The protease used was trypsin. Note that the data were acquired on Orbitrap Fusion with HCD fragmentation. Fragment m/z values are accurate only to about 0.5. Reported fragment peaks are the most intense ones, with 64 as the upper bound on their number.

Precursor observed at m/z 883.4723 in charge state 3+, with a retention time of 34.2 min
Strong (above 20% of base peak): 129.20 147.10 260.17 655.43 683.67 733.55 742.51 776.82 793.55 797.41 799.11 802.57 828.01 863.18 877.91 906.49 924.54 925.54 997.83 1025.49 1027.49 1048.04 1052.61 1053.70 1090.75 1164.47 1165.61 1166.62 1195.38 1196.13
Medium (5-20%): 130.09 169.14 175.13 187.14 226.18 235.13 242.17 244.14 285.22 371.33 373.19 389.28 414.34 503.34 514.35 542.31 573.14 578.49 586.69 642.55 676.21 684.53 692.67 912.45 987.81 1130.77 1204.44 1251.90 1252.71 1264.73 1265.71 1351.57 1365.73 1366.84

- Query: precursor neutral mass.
  From (m/z − 1.00728) × 3 we get 2647.395 Da.

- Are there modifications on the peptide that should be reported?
  No modifications to list.

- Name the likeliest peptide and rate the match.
  RQEQLKEDQQTVLKPQFYEIK, confident, 99%

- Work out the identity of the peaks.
  147.10: y1
260.17: y2
389.28: y3
924.54: y7
1052.61: y8
1165.61: y9
1264.73: y10
1365.73: y11
683.67: y11^2
997.83: y16^2
285.22: b2
542.31: b4
655.43: b5
912.45: b7
1027.49: b8
578.49: b9^2
642.55: b10^2
742.51: b12^2
799.11: b13^2
863.18: b14^2
1130.77: b18^2
1195.38: b19^2
797.41: b19^3
1251.90: b20^2
242.17: y2-H2O
906.49: y7-H2O
802.57: y13-H2O^2
733.55: b12-H2O^2
129.20: a1 or y1-H2O
414.34: y6^2 or b3
514.35: b8^2 or a4
925.54: y7 13C
1053.70: y8 13C
1166.62: y9 13C
1265.71: y10 13C
1366.84: y11 13C

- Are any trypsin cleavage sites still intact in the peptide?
  2 left uncut: after R1 and K6.

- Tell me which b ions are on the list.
  b2, b4, b5, b7, b8, b9, b10, b12, b13, b14, b18, b19 and b20.

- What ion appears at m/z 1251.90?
  Peak m/z 1251.90 -> b20^2: the first 20 residues (RQEQLKEDQQTVLKPQFYEI), charge 2+.